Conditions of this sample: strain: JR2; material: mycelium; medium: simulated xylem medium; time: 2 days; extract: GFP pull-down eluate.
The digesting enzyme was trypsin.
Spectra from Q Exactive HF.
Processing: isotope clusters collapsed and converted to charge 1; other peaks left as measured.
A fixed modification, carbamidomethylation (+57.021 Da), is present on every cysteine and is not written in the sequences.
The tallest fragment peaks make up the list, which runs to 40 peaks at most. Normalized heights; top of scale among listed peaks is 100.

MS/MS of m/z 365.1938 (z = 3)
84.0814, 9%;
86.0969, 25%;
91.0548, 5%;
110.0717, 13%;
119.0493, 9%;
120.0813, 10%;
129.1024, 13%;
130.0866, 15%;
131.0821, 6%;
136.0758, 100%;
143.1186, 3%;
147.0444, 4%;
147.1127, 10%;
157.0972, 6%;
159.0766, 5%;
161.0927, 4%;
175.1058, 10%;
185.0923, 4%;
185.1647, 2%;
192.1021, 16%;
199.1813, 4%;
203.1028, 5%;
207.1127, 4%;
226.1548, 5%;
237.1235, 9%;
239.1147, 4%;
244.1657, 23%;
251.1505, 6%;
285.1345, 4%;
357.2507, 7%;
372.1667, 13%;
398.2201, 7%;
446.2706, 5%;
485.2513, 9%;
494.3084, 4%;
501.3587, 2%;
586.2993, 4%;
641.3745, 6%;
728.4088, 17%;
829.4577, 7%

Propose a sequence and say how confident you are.
YTTSFHLPK (99%)

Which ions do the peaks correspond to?
imm. K-NH3 84.0814, imm. L/I 86.0969, imm. H 110.0717, imm. F 120.0813, y_1-H2O+ 129.1024, y_1-NH3+ 130.0866, imm. Y 136.0758, y_1+ 147.1127, int TT-CO 175.1058, int TT-H2O 185.0923, int TT 203.1028, y_2-H2O+ 226.1548, a_2+ 237.1235, y_2+ 244.1657, int HL 251.1505, int FH 285.1345, y_3+ 357.2507, int SFH 372.1667, int FHL 398.2201, int SFHL 485.2513, y_4+ 494.3084, y_5+ 641.3745, y_6+ 728.4088, y_7+ 829.4577

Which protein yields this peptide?
Large ribosomal subunit protein uL23 N-terminal domain-containing protein (BJF96_g4619, A0A2J8ECE3), residues 42 to 50.

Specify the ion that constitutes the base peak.
The identity of the m/z 136.0758 peak is imm. Y: the immonium ion of tyrosine.